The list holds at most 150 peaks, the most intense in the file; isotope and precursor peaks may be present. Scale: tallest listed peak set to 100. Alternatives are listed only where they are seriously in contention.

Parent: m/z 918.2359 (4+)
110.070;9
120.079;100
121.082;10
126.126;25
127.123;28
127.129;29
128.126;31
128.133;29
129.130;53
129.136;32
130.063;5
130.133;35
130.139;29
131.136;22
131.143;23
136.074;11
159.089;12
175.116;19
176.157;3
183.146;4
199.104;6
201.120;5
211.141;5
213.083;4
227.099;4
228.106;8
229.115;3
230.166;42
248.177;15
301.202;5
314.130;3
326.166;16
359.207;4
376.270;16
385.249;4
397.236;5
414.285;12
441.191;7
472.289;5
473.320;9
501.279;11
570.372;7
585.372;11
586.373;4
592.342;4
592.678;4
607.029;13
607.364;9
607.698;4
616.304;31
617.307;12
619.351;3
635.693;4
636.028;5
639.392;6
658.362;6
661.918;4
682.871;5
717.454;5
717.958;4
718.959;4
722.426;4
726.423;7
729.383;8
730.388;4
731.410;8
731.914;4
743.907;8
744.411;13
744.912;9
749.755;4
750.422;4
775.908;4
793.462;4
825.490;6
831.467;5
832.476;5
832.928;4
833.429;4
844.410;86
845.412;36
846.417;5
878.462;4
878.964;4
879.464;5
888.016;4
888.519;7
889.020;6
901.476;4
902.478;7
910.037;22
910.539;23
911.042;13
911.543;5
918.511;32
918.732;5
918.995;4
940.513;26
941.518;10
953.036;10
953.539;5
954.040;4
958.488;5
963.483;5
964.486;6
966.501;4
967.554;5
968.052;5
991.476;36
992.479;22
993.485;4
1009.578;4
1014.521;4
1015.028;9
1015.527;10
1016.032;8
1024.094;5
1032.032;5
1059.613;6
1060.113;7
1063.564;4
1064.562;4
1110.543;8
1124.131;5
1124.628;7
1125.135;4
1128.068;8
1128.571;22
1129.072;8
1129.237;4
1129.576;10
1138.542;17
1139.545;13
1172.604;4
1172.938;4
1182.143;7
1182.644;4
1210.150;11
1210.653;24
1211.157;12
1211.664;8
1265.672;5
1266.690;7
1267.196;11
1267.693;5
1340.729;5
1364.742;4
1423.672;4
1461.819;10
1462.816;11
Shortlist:
- [+229.1629]-GVDDLDFFIGDEAIDK[+229.1629]PTYATK[+229.1629]WPIR - 0.99
PTMs: a TMT 6/10/11-plex tag on the N-terminus, a TMT 6/10/11-plex tag on K16 and a TMT 6/10/11-plex tag on K22
Bond coverage: 15 of 25
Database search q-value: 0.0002
Source protein: Actin-related protein 3B (Actr3b, Q641P0)
Position in protein: 54-79
Protein's organism: Mus musculus
Observed mass: 3668.914 Da
Ions assigned:
ion	m/z
immonium F	120.079
immonium F isotope	121.082
tag reporter	126.126
tag reporter	127.123
tag reporter	127.129
tag reporter	128.126
tag reporter	128.133
tag reporter	129.130
tag reporter	129.136
tag reporter	130.133
tag reporter	130.139
tag reporter	131.136
tag reporter	131.143
immonium Y	136.074
immonium W	159.089
y1	175.116
int. PI-CO	183.146
int. PT	199.104
int. DL-CO	201.120
int. PI	211.141
int. DL	229.115
whole tag	230.166
y3	385.249
b3	501.279
y11 3+	607.029
y11 3+ isotope	607.364
y11 3+ 2nd isotope	607.698
b4	616.304
b4 isotope	617.307
b5	729.383
b5 isotope	730.388
y10 2+	731.410
y10 2+ isotope	731.914
y15 3+	749.755
b6	844.410
b6 isotope	845.412
b6 2nd isotope	846.417
y11 2+	910.037
y11 2+ isotope	910.539
y11 2+ 2nd isotope	911.042
y11 2+ 3rd isotope	911.543
a7	963.483
a7 isotope	964.486
y12 2+	967.554
y12 2+ isotope	968.052
b7	991.476
b7 isotope	992.479
b7 2nd isotope	993.485
y13 2+	1024.094
y14 2+	1059.613
y14 2+ isotope	1060.113
a8	1110.543
y15 2+	1124.131
y15 2+ isotope	1124.628
y15 2+ 2nd isotope	1125.135
b8	1138.542
b8 isotope	1139.545
y17 2+	1210.150
y17 2+ isotope	1210.653
y17 2+ 2nd isotope	1211.157
y17 2+ 3rd isotope	1211.664
y18 2+	1266.690
y18 2+ isotope	1267.196
y18 2+ 2nd isotope	1267.693
b11	1423.672
y10	1461.819
y10 isotope	1462.816

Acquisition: This sample is of Mus musculus origin. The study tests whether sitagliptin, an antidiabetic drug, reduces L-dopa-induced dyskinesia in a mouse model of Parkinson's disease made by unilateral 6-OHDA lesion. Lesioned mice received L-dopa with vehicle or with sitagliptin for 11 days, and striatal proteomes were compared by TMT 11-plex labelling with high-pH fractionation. Sample details: run type: fraction series; material: striatum; mixed conditions: vehicle + L-dopa and sitagliptin + L-dopa; fraction: fraction 07. Protease used: trypsin. Instrument: Orbitrap Exploris 240 (fragmentation by HCD).